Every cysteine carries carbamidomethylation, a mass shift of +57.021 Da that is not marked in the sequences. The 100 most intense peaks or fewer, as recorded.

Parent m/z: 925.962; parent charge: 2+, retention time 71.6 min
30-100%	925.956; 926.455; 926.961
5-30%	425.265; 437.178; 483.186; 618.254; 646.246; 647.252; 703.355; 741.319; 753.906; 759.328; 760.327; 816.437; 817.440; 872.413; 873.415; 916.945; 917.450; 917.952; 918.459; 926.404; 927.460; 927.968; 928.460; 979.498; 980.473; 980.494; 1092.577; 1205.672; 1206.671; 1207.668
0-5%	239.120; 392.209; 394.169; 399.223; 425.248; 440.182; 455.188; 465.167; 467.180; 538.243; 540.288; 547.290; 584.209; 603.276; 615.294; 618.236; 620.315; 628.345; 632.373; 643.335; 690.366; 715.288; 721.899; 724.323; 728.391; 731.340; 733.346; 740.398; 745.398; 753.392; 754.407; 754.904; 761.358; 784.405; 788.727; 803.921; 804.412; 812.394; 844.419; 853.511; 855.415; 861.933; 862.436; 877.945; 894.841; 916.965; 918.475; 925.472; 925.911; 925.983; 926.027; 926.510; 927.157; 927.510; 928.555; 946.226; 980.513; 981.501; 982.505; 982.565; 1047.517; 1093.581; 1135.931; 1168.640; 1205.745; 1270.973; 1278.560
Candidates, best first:
* EDTHYLLYIYDHLR: 99%
Mods: none | Elemental formula: C86H123N21O25 | Intensity explained: 47% | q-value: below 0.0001 | Neutral mass: 1849.909 Da | Order taken from the database: E1-D2, H12-R14
Assignments: 925.956 is precursor^2, 759.328 is b6, 646.246 is b5, 979.498 is y7, 917.450 is precursor-NH3^2, 917.952 is precursor-NH3^2 13C, 483.186 is b4, 872.413 is b7, 760.327 is b6 13C, 916.945 is precursor-H2O^2, 425.265 is y3, 873.415 is b7 13C, 618.254 is a5, 1206.671 is y9 13C, 703.355 is y5, 1205.672 is y9, 918.459 is precursor-NH3^2 13C2, 647.252 is b5 13C, 980.494 is y7 13C, 1092.577 is y8, 816.437 is y6, 1207.668 is y9 13C2, 741.319 is b6-H2O, 465.167 is b4-H2O, 753.392 is y11^2, 844.419 is a7, 981.501 is y7 13C2, 803.921 is y12^2, 455.188 is a4, 540.288 is y4, 982.505 is y7 13C3, 1093.581 is y8 13C

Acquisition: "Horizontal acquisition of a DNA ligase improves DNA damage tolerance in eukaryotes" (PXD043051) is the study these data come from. The sample is from Adineta vaga. Experimental condition: material: whole animal soluble protein extract. Enzyme: trypsin. Instrument of acquisition: timsTOF Pro.